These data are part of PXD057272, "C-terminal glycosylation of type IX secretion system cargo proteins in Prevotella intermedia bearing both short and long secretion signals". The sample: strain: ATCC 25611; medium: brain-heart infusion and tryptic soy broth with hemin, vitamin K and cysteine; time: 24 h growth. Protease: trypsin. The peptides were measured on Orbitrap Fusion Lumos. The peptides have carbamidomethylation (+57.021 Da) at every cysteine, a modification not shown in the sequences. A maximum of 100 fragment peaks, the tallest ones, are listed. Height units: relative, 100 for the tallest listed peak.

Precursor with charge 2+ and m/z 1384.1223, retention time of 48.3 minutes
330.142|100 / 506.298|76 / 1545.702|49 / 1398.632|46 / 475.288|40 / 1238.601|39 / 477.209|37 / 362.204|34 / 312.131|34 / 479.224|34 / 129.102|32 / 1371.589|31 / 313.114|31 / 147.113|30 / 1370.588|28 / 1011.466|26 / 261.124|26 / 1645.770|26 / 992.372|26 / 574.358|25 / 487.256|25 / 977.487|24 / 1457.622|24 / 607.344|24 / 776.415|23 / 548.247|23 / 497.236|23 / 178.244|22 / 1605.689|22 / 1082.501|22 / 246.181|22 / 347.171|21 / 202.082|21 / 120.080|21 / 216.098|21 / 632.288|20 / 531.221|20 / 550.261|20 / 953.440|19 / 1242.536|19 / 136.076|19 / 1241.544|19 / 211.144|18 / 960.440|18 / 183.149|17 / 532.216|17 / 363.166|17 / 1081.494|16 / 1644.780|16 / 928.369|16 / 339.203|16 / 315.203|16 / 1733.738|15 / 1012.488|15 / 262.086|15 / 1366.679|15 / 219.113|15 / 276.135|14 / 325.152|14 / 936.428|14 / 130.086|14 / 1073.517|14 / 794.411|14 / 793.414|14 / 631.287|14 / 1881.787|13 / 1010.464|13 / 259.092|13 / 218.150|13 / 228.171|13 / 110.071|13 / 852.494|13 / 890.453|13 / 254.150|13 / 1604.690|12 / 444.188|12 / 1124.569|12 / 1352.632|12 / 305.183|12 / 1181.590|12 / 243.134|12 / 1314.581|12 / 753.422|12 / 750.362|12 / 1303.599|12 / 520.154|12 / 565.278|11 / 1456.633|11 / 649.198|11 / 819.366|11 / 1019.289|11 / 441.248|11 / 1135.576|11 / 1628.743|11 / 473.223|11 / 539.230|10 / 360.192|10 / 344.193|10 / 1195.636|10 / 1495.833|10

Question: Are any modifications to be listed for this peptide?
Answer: Yes. What should be reported: oxidation on M6 and oxidation on M8.

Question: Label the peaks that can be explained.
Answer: 1545.702 [y15] | 1398.632 [y14] | 475.288 [y5] | 1238.601 [y13] | 362.204 [y4] | 129.102 [y1-18] | 147.113 [y1] | 1645.770 [y16+i] | 992.372 [b8-18] | 574.358 [y6] | 977.487 [y10] | 776.415 [y8] | 120.080 [imm(F)] | 216.098 [int. GSA] | 1644.780 [y16] | 130.086 [y1-17] | 218.150 [y2] | 890.453 [y9] | 1124.569 [y11] | 305.183 [y3] | 1181.590 [y12] | 473.223 [b4] | 344.193 [y4-18]

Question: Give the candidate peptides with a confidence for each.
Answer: ETLEEM(+15.99)NM(+15.99)IVFCGGFSNSDVLGSAK - high
Probably mixed in: NSQFAQPLFEFSGACAGCGETPYVK/2 at m/z 1383.11, with 202.082 [b2] | 246.181 [y2] | 330.142 [b3] | 477.209 [b4] | 506.298 [y4] | 548.247 [b5] | 607.344 [y5] | 793.414 [y7] | 953.440 [y8] | 1010.464 [y9] | 1081.494 [y10]